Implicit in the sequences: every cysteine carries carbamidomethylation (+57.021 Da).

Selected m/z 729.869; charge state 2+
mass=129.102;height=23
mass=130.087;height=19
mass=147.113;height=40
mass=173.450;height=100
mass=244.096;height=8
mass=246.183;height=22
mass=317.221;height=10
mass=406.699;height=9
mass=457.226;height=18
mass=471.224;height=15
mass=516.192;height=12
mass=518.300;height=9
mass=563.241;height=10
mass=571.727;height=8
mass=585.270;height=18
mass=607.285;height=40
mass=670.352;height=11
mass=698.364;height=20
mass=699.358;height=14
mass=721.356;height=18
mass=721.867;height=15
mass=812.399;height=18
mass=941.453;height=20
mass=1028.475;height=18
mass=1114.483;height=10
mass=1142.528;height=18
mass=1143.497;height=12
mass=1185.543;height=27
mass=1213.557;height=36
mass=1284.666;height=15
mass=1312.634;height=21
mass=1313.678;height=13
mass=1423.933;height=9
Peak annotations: 129.10 y1-18, 130.09 y1-17, 147.11 y1, 244.10 int. NE, 246.18 y2, 317.22 y3, 406.70 b7^2, 457.23 b4, 471.22 b8^2, 518.30 y5, 563.24 b10-17^2, 585.27 b5, 607.29 b11^2, 698.36 b6, 721.36 precursor-17^2, 812.40 b7, 941.45 b8, 1028.48 b9, 1142.53 b10, 1213.56 b11, 1312.63 b12
Assignment: NRGEQINESNAVK (0.99)
Intensity explained: 62%
Backbone bonds with an ion: 9 of 12
Protein's organism: Fusobacterium nucleatum
Neutral mass: 1457.723 Da
Order not shown by the fragments: N1-E4

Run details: Origin (species): Fusobacterium nucleatum subsp. nucleatum ATCC 23726. Sample conditions: strain: ATCC 23726. The protein sample was treated with trypsin for digestion. MS2 spectra: HCD, acquired on Orbitrap Fusion.